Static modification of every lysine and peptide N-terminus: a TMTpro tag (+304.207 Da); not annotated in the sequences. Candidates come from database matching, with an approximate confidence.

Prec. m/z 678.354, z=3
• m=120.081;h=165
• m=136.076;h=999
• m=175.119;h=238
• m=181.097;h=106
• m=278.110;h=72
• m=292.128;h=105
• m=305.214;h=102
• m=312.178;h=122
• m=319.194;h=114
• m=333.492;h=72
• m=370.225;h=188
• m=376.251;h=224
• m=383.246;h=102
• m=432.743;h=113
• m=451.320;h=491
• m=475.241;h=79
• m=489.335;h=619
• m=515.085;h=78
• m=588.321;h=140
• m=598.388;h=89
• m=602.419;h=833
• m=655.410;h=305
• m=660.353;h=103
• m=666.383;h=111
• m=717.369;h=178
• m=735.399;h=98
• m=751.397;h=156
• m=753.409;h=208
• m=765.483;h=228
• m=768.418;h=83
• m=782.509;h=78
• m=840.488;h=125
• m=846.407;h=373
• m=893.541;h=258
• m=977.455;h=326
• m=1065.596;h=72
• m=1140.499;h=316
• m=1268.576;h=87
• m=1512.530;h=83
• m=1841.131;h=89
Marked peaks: y1 +R at 175.119 | y2 +H at 312.178 | y3 +Y at 475.241 | y4 +I at 588.321 | y5 +E at 717.369 | y6 +E at 846.407 | y7 +M at 977.455 | y9 +QY at 1268.576 | b1 +A at 376.251 | b2 +I at 489.335 | b3 +I at 602.419 | b4 +Y at 765.483 | b5 +Q at 893.541 | YQ internal at 292.128 | imm Y at 136.076 | tag ion at 305.214
Peptide: AIIYQYMEEIYHR
Certainty: 0.99
Chemical formula: C88[13C]7H142N20[15N]2O25S
Backbone bonds with an ion: 12 of 12
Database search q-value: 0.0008
Organism: Homo sapiens
Precursor neutral mass: 2032.040 Da

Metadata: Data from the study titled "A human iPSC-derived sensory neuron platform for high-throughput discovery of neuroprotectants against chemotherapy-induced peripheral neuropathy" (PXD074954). The origin of the sample is Homo sapiens. Experimental condition: run type: fraction series; extract: Fe-NTA phosphopeptide enrichment; fraction: 1. The enzyme used for digestion was trypsin. Mass spectrometer: Orbitrap Ascend. Fragmentation method: HCD.